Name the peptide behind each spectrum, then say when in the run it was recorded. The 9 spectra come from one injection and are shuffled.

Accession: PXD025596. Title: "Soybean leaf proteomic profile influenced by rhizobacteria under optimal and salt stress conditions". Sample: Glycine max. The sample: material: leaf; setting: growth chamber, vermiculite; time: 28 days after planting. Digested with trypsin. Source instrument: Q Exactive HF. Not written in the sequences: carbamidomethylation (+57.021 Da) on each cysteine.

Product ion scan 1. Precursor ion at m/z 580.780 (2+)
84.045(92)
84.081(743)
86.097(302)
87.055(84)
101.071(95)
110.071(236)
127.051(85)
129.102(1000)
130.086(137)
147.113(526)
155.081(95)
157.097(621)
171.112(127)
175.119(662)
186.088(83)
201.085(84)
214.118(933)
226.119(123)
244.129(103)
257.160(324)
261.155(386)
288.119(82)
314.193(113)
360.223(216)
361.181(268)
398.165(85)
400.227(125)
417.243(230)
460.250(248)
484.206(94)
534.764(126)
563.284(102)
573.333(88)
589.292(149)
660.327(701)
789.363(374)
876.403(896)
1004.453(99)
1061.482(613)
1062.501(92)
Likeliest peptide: VGGASEAEVGER
Confidence: 0.99
Labelled peaks: imm. E-H2O 84.045; a2 129.102; b2 157.097; y1 175.119; int GGA 186.088; int EA 201.085; b3 214.118; int ASE 288.119; y3 361.181; y4 460.250; y5 589.292; y6 660.327; y7 789.363; y8 876.403; y10 1004.453; y11 1061.482
tR = 42.0 min

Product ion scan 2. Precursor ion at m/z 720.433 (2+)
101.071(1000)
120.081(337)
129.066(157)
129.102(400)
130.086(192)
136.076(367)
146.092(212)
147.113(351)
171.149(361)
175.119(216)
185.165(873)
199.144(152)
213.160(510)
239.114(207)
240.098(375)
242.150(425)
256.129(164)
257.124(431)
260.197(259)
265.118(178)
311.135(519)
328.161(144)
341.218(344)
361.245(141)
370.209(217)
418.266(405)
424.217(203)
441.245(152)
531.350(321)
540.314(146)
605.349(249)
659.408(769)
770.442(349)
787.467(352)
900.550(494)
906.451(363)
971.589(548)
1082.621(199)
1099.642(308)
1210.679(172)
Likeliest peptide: VLQQALQGALGTLK
Confidence: 0.99
Labelled peaks: imm. Q 101.071; int GA 129.066; y1-H2O 129.102; y1-NH3 130.086; y1 147.113; a2 185.165; b2 213.160; int LQ 242.150; int QQ 257.124; y2 260.197; int QQA 328.161; b3 341.218; y3 361.245; int LQQ 370.209; y4 418.266; int LQQA 441.245; y5 531.350; b5 540.314; y12-H2O²⁺ 605.349; y7 659.408; y8-NH3 770.442; y8 787.467; y9 900.550; y10 971.589; y11-NH3 1082.621; y11 1099.642; y12-NH3 1210.679
tR = 105.6 min

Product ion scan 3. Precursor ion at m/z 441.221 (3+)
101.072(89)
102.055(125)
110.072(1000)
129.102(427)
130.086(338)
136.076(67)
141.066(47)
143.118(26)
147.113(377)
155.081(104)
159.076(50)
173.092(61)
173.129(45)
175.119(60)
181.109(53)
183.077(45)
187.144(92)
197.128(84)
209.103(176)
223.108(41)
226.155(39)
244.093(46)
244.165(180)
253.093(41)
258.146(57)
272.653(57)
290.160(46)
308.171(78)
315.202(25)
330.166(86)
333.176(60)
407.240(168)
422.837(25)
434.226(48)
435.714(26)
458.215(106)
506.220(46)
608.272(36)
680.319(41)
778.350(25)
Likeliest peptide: HAVVHDQTTGEK
Confidence: 0.99
Labelled peaks: imm. Q 101.072; imm. E 102.055; imm. H 110.072; y1-H2O 129.102; y1-NH3 130.086; int TG-H2O 141.066; y1 147.113; int TG 159.076; a2 181.109; b2 209.103; int DQ 244.093; int HD 253.093; y2-H2O 258.146; b5²⁺ 272.653; b3-H2O 290.160; b3 308.171; b6²⁺ 330.166; y3 333.176; b4 407.240; y4 434.226; b8-H2O²⁺ 435.714; y8²⁺ 458.215; y7 778.350
tR = 26.3 min

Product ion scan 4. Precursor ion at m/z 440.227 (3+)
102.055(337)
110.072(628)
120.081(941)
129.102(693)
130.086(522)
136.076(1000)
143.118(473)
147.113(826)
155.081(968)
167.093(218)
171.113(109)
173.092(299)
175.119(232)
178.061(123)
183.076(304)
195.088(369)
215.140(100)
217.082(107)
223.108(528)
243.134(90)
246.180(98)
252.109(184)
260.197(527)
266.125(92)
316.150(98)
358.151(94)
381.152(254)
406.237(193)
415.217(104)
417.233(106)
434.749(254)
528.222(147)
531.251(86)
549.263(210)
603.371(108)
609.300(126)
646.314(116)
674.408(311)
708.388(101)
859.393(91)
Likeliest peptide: EASYGHATLEIK
Confidence: 0.99
Labelled peaks: a1 102.055; imm. H 110.072; y1-H2O 129.102; y1-NH3 130.086; imm. Y 136.076; y1 147.113; int GH-CO 167.093; a2 173.092; b2-H2O 183.076; int GH 195.088; int TL 215.140; int LE 243.134; y2 260.197; int GHA 266.125; int YGH 358.151; y7²⁺ 406.237; int ATLE 415.217; y8²⁺ 434.749; y5 603.371; y6 674.408
tR = 62.7 min

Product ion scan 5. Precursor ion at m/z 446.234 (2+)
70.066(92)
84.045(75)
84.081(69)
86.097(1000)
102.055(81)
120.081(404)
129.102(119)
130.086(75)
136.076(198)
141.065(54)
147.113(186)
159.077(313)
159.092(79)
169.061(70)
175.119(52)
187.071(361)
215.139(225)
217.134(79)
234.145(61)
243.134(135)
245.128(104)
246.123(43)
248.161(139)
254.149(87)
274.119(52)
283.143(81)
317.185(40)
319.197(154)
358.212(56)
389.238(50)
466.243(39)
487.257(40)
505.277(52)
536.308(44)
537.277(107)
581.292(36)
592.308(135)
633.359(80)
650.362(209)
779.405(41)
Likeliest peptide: EGISWATK
Confidence: 0.99
Labelled peaks: imm. E-H2O 84.045; imm. K-NH3 84.081; imm. L/I 86.097; a1 102.055; y1-H2O 129.102; y1-NH3 130.086; y1 147.113; a2 159.077; imm. W 159.092; b2-H2O 169.061; b2 187.071; int SW-CO 246.123; y2 248.161; int SW 274.119; y3 319.197; y4 505.277; y5 592.308
Likely interfering peptide: LELAQYR/2 at m/z 446.75, with y1 175.119; b2 243.134; y3 466.243; y4 537.277; y5 650.362; y6 779.405
tR = 65.4 min

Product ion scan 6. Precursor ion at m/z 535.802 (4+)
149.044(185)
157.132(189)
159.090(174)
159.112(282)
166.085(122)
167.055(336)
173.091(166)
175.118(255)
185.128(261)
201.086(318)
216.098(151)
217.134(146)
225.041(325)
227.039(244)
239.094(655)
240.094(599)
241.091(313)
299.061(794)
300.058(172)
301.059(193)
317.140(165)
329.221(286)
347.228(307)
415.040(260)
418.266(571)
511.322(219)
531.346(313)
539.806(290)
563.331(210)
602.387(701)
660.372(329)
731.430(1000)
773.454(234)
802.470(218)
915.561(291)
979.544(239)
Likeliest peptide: KPLSHPTFAVM[Oxidation]IAEAIASLK
Confidence: 0.99
Labelled peaks: int IA-CO 157.132; int AE-CO 173.091; int IA 185.128; int AE 201.086; y3-H2O 329.221; y3 347.228; y4 418.266; y5 531.346; b10²⁺ 539.806; b5 563.331; y6 602.387; b6 660.372; y7 731.430; y8 802.470; y9 915.561; b9 979.544
tR = 131.2 min

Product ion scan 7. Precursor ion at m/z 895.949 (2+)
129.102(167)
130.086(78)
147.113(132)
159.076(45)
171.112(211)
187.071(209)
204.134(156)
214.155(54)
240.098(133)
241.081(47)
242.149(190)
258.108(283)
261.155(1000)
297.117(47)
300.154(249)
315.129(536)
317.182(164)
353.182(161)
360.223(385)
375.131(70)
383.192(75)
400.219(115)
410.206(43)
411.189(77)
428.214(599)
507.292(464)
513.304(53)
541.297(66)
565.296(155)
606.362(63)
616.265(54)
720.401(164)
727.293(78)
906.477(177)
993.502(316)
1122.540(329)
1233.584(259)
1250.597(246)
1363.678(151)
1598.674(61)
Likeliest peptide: IGEQLQESGENVFVGGK
Confidence: 0.99
Labelled peaks: y1-H2O 129.102; y1-NH3 130.086; y1 147.113; int GE-CO 159.076; b2 171.112; int GE 187.071; y2 204.134; int QL-CO 214.155; int EQ-H2O 240.098; int QL 242.149; int EQ 258.108; y3 261.155; int GEQ-H2O 297.117; b3 300.154; int GEQ 315.129; y4 360.223; a4 400.219; b4-H2O 410.206; b4-NH3 411.189; b4 428.214; y5 507.292; a5 513.304; b5 541.297; y6 606.362; y7 720.401; y10 993.502; y11 1122.540; y12 1250.597; y13 1363.678
tR = 86.8 min

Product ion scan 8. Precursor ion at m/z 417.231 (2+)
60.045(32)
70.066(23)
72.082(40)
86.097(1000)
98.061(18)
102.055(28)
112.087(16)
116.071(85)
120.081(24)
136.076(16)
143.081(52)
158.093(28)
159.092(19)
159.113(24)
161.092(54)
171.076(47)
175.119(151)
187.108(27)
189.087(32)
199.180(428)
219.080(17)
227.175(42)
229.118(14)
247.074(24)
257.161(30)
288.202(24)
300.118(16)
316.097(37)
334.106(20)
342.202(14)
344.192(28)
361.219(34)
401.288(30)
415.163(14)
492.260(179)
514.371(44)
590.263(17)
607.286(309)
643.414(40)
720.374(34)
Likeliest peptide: LIDMSVR
Confidence: 0.99
Labelled peaks: imm. S 60.045; imm. V 72.082; imm. L/I 86.097; imm. R-NH3 112.087; y1-NH3 158.093; int SV-CO 159.113; y1 175.119; int SV 187.108; a2 199.180; int MS 219.080; b2 227.175; int ID 229.118; int DM 247.074; y2-NH3 257.161; int DMS-H2O 316.097; int DMS 334.106; b3 342.202; y3-NH3 344.192; y3 361.219; y4 492.260; y5-NH3 590.263; y5 607.286; y6 720.374
tR = 66.6 min

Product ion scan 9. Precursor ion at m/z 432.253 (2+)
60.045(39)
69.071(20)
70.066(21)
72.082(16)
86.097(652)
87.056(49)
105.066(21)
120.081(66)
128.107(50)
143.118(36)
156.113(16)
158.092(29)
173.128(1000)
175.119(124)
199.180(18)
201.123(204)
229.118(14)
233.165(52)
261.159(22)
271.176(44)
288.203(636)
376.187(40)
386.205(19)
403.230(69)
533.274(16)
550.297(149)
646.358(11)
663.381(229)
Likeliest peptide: SIIFDLR
Confidence: 0.99
Labelled peaks: a1 60.045; imm. L/I 86.097; imm. F 120.081; y1-NH3 158.092; a2 173.128; y1 175.119; b2 201.123; int DL 229.118; int IF-CO 233.165; int IF 261.159; y2-NH3 271.176; y2 288.203; int IFD 376.187; y3-NH3 386.205; y3 403.230; y4-NH3 533.274; y4 550.297; y5-NH3 646.358; y5 663.381
tR = 98.5 min